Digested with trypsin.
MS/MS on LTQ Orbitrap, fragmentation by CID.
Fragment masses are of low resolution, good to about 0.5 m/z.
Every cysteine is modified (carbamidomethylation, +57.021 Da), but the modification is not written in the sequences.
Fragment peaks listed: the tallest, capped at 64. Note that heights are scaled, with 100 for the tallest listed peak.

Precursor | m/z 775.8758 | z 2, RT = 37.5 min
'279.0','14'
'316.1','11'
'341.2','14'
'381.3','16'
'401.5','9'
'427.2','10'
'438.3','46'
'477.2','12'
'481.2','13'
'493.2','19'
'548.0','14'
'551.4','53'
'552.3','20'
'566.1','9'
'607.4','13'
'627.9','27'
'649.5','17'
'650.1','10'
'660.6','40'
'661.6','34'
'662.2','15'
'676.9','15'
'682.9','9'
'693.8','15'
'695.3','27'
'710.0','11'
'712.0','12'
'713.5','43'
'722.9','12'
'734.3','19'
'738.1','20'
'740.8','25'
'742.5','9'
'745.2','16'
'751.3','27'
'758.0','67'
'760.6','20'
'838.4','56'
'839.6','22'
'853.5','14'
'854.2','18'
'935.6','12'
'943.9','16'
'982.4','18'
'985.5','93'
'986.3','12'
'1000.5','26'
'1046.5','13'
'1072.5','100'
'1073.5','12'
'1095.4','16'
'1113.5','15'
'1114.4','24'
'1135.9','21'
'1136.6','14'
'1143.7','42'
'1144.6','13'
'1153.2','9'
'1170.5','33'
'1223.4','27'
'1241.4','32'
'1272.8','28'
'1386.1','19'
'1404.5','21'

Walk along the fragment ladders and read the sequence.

The precursor ion at m/z 775.8758 carries charge 2+, so its neutral mass is 1549.737 Da.

y series (read from the C-terminus; start 19.018, water plus a proton):
y 381.3: +362.3 = residues left unassigned
y 438.3: +57.0 = G
y 551.4: +113.1 = L/I
y 751.3: +199.9 = a gap that fits A + E, or L/I + S, or T + V (order open)
y 838.4: +87.1 = S
y 985.5: +147.1 = F
y 1072.5: +87.0 = S
y 1143.7: +71.2 = A
y 1272.8: +129.1 = E
From the last y ion to the intact peptide (MH+): 277.9 = a gap that fits D + Y, or F + M, or M + M(+15.99) (order open)

Stepping through the b ions from the N-terminus, beginning from a proton (1.007):
b2 279.0: +278.0 = a gap that fits D + Y, or F + M, or M + M(+15.99) (order open)
b 566.1: +287.1 = a gap that fits M + R, or T + W (order open)
b 1000.5: +434.4 = residues left unassigned
b 1113.5: +113.0 = L/I
b 1170.5: +57.0 = G
b 1241.4: +70.9 = A
b 1404.5: +163.1 = Y
Spacing between the final b ion and MH+ minus water: 128.2 = K/Q

What the steps support is [278.0 Da]EASFS[199.9 Da]LGAY(K/Q); they leave the rest open. L is written for L/I.

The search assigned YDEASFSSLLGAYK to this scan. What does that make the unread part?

278.0: YD, 278.090 by calculation
199.9: SL, 200.116 by calculation
Its calculated mass is 1549.730 Da, and the precursor gives 1549.737.

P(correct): 0.99
Peak annotations: {"y3 +AYK": 381.3, "y4 +G": 438.3, "y5 +L": 551.4, "y7 +SL": 751.3, "y8 +S": 838.4, "y9 +F": 985.5, "y9^2": 493.2, "y10 +S": 1072.5, "y11 +A": 1143.7, "y12 +E": 1272.8, "b2 +YD": 279.0, "b5 +EAS": 566.1, "b9": 1000.5, "b10 +L": 1113.5, "b11 +G": 1170.5, "b12 +A": 1241.4, "b13 +Y": 1404.5, "y7-NH3": 734.3, "b5-H2O": 548.0, "b6-H2O": 695.3, "b9-H2O": 982.4, "b10-H2O": 1095.4, "b12-H2O": 1223.4, "y5 M+1": 552.3, "y9 M+1": 986.3, "y10 M+1": 1073.5, "y11 M+1": 1144.6}